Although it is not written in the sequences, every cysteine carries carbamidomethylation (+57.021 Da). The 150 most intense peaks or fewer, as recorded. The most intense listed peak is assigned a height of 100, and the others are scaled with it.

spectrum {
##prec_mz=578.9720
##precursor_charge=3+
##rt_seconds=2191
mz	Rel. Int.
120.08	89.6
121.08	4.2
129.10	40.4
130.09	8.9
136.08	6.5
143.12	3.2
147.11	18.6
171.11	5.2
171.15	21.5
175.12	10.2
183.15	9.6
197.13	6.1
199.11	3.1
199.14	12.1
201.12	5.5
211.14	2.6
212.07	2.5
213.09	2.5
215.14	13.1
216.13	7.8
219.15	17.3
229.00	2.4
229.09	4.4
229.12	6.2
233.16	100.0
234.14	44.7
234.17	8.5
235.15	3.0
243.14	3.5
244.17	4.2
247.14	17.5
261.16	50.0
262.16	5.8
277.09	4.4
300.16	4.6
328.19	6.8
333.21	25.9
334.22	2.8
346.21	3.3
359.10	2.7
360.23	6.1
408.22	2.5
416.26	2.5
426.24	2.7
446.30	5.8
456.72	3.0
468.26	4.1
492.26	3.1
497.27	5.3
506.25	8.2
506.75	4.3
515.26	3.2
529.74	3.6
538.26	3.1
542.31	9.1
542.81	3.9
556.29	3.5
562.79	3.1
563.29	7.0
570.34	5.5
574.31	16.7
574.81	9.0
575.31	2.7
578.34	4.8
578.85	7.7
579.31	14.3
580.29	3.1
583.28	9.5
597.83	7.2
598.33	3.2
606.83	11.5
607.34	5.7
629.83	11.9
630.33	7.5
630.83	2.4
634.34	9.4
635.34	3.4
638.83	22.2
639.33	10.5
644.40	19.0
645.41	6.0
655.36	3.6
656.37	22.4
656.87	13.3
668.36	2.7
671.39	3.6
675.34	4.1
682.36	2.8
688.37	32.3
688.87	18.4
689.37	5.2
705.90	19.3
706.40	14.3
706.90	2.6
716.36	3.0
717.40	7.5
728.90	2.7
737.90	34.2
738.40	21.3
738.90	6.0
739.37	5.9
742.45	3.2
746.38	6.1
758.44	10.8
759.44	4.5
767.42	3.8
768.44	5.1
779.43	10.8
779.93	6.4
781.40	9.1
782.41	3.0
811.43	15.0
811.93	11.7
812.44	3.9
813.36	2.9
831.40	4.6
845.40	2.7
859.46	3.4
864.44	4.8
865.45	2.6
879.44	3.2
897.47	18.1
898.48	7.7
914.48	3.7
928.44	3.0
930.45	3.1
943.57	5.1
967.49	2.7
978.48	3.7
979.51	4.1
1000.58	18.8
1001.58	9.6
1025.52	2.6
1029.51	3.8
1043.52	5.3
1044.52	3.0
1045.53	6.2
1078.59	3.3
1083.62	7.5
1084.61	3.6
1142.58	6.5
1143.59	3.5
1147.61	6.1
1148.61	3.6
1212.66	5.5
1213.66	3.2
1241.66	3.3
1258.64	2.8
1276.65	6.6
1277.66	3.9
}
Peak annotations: y1 +K (147.11); y2 +P (244.17); y4 +SH (468.26); y5 +N[Deamidated] (583.28); y6 +V (682.36); y7 +G (739.37); b2 +EI (243.14); b7 (668.36); b16 2+ (746.38); y1-H2O (129.10); y1-NH3 (130.09); y9-H2O (879.44); a2 (215.14)
Best candidate: EIPLGGTAVGTGVN[Deamidated]SHPK
Chance of being right: 70%
Close rivals: none of these - 30%
Precursor neutral mass: 1733.894 Da

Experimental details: Sample details: organism: Metallosphaera javensis and Candidatus Micrarchaeota ARM-1; material: whole cells; treatment: co-culture with symbiont ARM-1. The sample was digested using trypsin. Peptides were fragmented with HCD and the spectra were recorded on Orbitrap Exploris 480.